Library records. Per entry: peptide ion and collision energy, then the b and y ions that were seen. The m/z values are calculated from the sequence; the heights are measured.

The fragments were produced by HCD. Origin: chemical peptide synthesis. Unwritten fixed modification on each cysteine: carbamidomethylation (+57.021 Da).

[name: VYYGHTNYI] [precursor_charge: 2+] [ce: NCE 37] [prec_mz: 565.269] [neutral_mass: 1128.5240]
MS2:
132.102   100 "y1+"
263.139   80 "b2+"
295.165   55 "y2+"
620.283   20 "b5+"
647.315   50 "y5+"
704.336   37 "y6+"
721.330   29 "b6+"
835.373   40 "b7+"
867.400   42 "y7+"
998.437   14 "b8+"
1030.463   18 "y8+"

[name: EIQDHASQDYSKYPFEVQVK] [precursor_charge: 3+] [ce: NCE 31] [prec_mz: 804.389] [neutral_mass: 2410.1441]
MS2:
147.113   14 "y1+"
243.134   6 "b2+"
246.181   16 "y2+"
371.193   2 "b3+"
374.240   9 "y3+"
423.740   15 "y7++"
473.308   14 "y4+"
505.271   7 "y8++"
512.720   4 "b9++"
569.319   5 "y9++"
612.835   2 "y10++"
623.278   10 "b5+"
694.315   13 "b6+"
701.815   2 "b12++"
749.419   9 "y6+"
751.880   2 "y12++"
781.348   7 "b7+"
783.347   13 "b13++"
846.472   100 "y7+"
859.425   4 "y14++"
894.944   8 "y15++"
905.408   3 "b15++"
909.406   6 "b8+"
963.473   6 "y16++"
969.929   5 "b16++"
1009.535   33 "y8+"
1019.463   4 "b17++"
1020.987   7 "y17++"
1024.433   25 "b9+"
1083.492   4 "b18++"
1085.016   3 "y18++"
1137.630   6 "y9+"
1187.496   14 "b10+"
1224.662   5 "y10+"
1274.528   11 "b11+"
1387.726   2 "y11+"
1402.623   5 "b12+"
1565.687   1 "b13+"
1717.843   1 "y14+"

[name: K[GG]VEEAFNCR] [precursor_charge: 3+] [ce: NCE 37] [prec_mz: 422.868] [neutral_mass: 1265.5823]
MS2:
175.119   55 "y1+"
335.150   46 "y2+"
342.214   10 "b2+"
449.193   100 "y3+"
471.256   18 "b3+"
596.261   57 "y4+"
600.299   9 "b4+"
667.298   20 "y5+"
671.336   5 "b5+"
796.341   10 "y6+"

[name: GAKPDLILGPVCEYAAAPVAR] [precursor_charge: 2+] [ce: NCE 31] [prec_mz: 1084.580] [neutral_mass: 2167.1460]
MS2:
175.119   7 "y1+"
246.156   2 "y2+"
257.161   4 "b3+"
354.214   2 "b4+"
442.277   17 "y4+"
469.241   8 "b5+"
513.314   7 "y5+"
582.325   15 "b6+"
584.352   7 "y6+"
652.327   2 "y12++"
655.389   5 "y7+"
695.409   23 "b7+"
808.493   19 "b8+"
818.452   9 "y8+"
865.514   8 "b9+"
947.495   5 "y9+"
956.503   8 "y18++"
1020.551   6 "y19++"
1061.635   1 "b11+"
1107.525   9 "y10+"
1206.594   1 "y11+"
1303.646   47 "y12+"
1350.709   1 "b13+"
1360.668   100 "y13+"
1473.752   72 "y14+"
1586.836   23 "y15+"
1699.920   9 "y16+"
1726.883   2 "b17+"
1814.947   3 "y17+"
1912.000   18 "y18+"

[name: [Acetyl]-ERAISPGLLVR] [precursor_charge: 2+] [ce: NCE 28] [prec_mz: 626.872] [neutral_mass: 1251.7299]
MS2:
175.119   82 "y1+"
274.187   5 "y2+"
328.162   43 "b2+"
387.271   7 "y3+"
399.199   10 "b3+"
433.740   8 "b8++"
490.282   8 "b9++"
512.283   13 "b4+"
541.346   100 "y10++"
599.315   24 "b5+"
654.430   50 "y6+"
741.462   66 "y7+"
753.389   24 "b7+"
854.546   34 "y8+"
866.473   43 "b8+"
925.583   61 "y9+"
979.557   38 "b9+"
1078.625   51 "b10+"

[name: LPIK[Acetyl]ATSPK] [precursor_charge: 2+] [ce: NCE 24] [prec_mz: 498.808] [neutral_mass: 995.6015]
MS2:
211.144   7 "b2+"
244.166   4 "y2+"
324.228   2 "b3+"
331.198   2 "y3+"
393.740   6 "y7++"
432.245   2 "y4+"
442.266   100 "y8++"
494.334   3 "b4+"
503.282   6 "y5+"
565.371   1 "b5+"
666.419   1 "b6+"
673.388   10 "y6+"
753.451   2 "b7+"
786.472   12 "y7+"
883.525   8 "y8+"

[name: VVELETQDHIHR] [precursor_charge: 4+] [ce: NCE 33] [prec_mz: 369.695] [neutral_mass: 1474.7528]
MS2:
175.119   100 "y1+"
199.144   76 "b2+"
281.664   34 "y4++"
312.178   79 "y2+"
328.187   41 "b3+"
339.178   10 "y5++"
403.207   7 "y6++"
425.262   45 "y3+"
441.271   5 "b4+"
453.731   15 "y7++"
562.321   42 "y4+"
677.348   27 "y5+"
805.406   7 "y6+"

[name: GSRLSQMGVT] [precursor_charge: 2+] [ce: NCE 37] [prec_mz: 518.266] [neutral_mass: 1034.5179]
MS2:
120.066   45 "y1+"
219.134   6 "y2+"
301.162   4 "b3+"
315.172   2 "b6++"
414.246   3 "b4+"
501.278   6 "b5+"
629.337   25 "b6+"
760.377   13 "b7+"
817.398   100 "b8+"
916.467   9 "b9+"

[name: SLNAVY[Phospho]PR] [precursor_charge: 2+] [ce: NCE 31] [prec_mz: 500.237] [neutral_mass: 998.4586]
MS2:
175.119   7 "y1+"
201.123   37 "b2+"
272.172   26 "y2+"
307.639   4 "y4++"
315.166   16 "b3+"
343.157   6 "y5++"
386.203   8 "b4+"
400.179   3 "y6++"
515.201   54 "y3+"
614.270   81 "y4+"
685.307   64 "y5+"
728.302   1 "b6+"
799.350   100 "y6+"